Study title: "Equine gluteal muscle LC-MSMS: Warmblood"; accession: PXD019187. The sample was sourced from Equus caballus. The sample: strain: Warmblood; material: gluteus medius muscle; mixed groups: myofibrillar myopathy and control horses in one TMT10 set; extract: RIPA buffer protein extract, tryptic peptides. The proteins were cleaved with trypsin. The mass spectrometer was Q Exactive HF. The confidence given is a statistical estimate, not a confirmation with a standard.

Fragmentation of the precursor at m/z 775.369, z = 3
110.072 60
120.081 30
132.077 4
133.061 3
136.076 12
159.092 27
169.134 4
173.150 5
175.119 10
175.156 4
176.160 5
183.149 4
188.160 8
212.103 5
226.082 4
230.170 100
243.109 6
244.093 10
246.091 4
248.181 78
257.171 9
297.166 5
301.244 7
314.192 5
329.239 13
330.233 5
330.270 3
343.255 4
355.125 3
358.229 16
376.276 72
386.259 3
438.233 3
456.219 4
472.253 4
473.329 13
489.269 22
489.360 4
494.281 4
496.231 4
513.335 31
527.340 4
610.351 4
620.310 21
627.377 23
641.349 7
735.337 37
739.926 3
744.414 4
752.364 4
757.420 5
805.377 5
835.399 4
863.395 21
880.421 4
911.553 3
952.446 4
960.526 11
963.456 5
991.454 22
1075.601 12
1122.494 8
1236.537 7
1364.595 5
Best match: [TMT6plex]-QMMDQQMNQWFNHK[TMT6plex]
Certainty: 0.99
Calculated mass: 2323.1066 Da
Protein match: Flavin-containing monooxygenase (FMO1, F6T988)
Residues: 254-267
Species: Equus caballus
Neutral mass: 2323.085 Da
Order not fixed by the main ion series: W10-F11
Fragment annotation:
110.072 60 H immonium
120.081 30 F immonium
132.077 4 ?
133.061 3 ?
136.076 12 ?
159.092 27 W immonium
169.134 4 ?
173.150 5 ?
175.119 10 ?
175.156 4 ?
176.160 5 ?
183.149 4 ?
188.160 8 ?
212.103 5 ?
226.082 4 ?
230.170 100 tag ion
243.109 6 int(NQ)
244.093 10 int(DQ)
246.091 4 int(MN)
248.181 78 ?
257.171 9 y2^2
297.166 5 ?
301.244 7 ?
314.192 5 y3^2
329.239 13 ?
330.233 5 a1
330.270 3 ?
343.255 4 ?
355.125 3 ?
358.229 16 b1
376.276 72 y1
386.259 3 ?
438.233 3 ?
456.219 4 ?
472.253 4 ?
473.329 13 ?
489.269 22 b2
489.360 4 ?
494.281 4 ?
496.231 4 ?
513.335 31 y2
527.340 4 ?
610.351 4 y3-NH3
620.310 21 b3
627.377 23 y3
641.349 7 ?
735.337 37 b4
739.926 3 ?
744.414 4 ?
752.364 4 ?
757.420 5 y4-NH3
805.377 5 ?
835.399 4 a5
863.395 21 b5
880.421 4 ?
911.553 3 ?
952.446 4 ?
960.526 11 y5
963.456 5 a6
991.454 22 b6
1075.601 12 ?
1122.494 8 b7
1236.537 7 b8
1364.595 5 b9